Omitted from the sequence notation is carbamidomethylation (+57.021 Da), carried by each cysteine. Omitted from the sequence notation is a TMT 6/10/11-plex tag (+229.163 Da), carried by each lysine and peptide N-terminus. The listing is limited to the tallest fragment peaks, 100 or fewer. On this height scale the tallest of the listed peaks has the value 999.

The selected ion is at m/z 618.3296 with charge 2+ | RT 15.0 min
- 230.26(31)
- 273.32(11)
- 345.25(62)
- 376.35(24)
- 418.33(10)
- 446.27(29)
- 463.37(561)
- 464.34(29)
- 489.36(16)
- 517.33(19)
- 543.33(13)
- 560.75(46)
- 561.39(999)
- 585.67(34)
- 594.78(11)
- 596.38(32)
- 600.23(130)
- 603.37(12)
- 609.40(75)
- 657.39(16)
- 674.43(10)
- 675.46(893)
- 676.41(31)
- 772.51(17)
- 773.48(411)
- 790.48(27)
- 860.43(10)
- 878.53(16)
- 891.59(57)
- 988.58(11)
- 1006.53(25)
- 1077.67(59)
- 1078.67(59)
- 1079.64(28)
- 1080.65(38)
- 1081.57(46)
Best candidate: DTDPDSK
Est. probability: 0.99
Modifications: only the fixed ones; Molecular formula: C46[13C]8H88N10[15N]2O20; Monoisotopic mass: 1234.6447 Da; Mass error: -0.0 ppm; Share of listed intensity explained: 83%; Cleavages seen: 5 of 6
Fragment ions: 345.25 b1+ | 376.35 y1+ | 418.33 a2+ | 463.37 y2+ | 464.34 y2+ isotope | 543.33 b3-H2O+ | 561.39 b3+ | 609.40 precursor-H2O++ | 657.39 y4-H2O+ | 675.46 y4+ | 676.41 y4+ isotope | 772.51 y5-H2O+ | 773.48 b5+ | 790.48 y5+ | 860.43 b6+ | 891.59 y6+

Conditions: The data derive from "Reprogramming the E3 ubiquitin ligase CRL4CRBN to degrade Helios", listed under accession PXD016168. Sample origin: Homo sapiens. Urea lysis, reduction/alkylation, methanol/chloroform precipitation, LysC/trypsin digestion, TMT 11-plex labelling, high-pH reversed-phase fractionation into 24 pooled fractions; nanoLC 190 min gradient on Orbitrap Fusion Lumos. Protein digestion was performed with trypsin. Instrument = Orbitrap Fusion Lumos; fragmentation = CID. Expect fragment mass errors of up to 0.5 m/z.